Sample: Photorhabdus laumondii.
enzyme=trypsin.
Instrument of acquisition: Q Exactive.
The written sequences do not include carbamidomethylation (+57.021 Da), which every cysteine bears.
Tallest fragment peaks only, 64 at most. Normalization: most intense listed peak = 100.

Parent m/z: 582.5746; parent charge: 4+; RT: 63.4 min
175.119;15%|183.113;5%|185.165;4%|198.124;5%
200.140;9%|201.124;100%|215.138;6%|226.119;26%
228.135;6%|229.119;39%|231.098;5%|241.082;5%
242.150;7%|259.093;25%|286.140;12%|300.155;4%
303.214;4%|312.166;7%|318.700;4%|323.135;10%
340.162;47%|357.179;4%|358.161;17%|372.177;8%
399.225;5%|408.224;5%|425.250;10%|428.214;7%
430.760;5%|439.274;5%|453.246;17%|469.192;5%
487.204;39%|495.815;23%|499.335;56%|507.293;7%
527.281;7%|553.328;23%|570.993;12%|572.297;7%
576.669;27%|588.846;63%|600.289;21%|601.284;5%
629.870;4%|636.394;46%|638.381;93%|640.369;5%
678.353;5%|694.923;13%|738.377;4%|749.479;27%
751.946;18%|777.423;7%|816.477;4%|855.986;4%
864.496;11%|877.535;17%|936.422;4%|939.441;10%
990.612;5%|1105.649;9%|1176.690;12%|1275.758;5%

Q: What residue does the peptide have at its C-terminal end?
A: R, arginine.

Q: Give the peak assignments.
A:
175.119: y1 +R
303.214: y2 +K
499.335: y4 +PV
636.394: y5 +H
318.700: y5++
749.479: y6 +I
877.535: y7 +Q
439.274: y7++
495.815: y8++ +L
1105.649: y9 +D
553.328: y9++
1176.690: y10 +A
588.846: y10++
1275.758: y11 +V
638.381: y11++
694.923: y12++ +I
751.946: y13++ +N
864.496: y15++ +PQ
576.669: y15+++
229.119: b2 +DL
358.161: b3 +E
487.204: b4 +E
600.289: b5 +I
939.441: b8 +PQN
430.760: y7-NH3++
629.870: y11-NH3++
855.986: y15-NH3++
469.192: b4-H2O
201.124: a2
572.297: a5
198.124: internal PQ-CO
200.140: internal NI-CO
226.119: internal PQ
228.135: internal NI
231.098: internal EE-CO
241.082: internal EE-H2O
242.150: internal LQ
259.093: internal EE
286.140: internal VAD
300.155: internal ADL
340.162: internal PQN
357.179: internal DLQ
372.177: internal LEE
399.225: internal IVAD
428.214: internal ADLQ
453.246: internal IPQN
601.284: b5 13C

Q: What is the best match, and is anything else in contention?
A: DLEEIPQNIVADLQIHPVKR - 0.99

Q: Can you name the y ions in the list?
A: y1, y2, y4, y5, y6, y7, y8, y9, y10, y11, y12, y13 and y15.

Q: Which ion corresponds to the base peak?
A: The signal at m/z 201.124 corresponds to a2, namely the first 2 residues (DL), charge 1+, minus CO.

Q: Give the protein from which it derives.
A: Lon protease (lon, A0A6L9JIZ3), residues 743 to 762.

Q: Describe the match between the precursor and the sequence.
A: m/z (calc) = 582.5734; error = +2.1 ppm.